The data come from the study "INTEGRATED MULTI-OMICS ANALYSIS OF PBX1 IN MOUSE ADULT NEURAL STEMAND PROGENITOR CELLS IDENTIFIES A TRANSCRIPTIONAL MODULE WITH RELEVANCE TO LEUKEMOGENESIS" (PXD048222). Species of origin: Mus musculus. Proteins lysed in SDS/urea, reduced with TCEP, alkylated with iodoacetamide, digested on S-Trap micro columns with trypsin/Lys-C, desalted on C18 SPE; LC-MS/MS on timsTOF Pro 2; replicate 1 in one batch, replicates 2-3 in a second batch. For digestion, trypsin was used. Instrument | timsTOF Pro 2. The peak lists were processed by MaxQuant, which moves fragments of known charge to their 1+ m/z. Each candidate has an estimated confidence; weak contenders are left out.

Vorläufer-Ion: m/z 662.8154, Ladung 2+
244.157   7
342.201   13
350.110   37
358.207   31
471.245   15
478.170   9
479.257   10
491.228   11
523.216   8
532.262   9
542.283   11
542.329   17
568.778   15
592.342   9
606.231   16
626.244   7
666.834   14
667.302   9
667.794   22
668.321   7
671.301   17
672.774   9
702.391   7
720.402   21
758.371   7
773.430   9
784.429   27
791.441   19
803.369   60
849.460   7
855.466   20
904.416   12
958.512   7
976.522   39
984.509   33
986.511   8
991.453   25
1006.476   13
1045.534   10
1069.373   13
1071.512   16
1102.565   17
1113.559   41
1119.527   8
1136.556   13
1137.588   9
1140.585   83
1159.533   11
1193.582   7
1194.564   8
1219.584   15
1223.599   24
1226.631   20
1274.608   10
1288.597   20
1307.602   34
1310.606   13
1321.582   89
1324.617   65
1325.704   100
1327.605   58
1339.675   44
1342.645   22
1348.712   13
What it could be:
  FSVSTPSQPSC[Carbamidomethyl]K - fairly confident
Monoisotopic mass: 1323.6129 Da | Matched intensity: 13% | Bonds covered: 4 of 11 | Protein: Transient receptor potential cation channel subfamily M member 7 (Trpm7, Q923J1) | Position in protein: 1400-1411 | Organism: Mus musculus | Precursor neutral mass: 1323.616 Da | Stretches of unproven order: F1-V3, P6-Q8, P9-K12
Peak annotations: 1324.617 [parent]; 803.369 [y7]; 991.453 [y9]; 904.416 [y8]; 491.228 [y4]; 1159.533 [y11-18]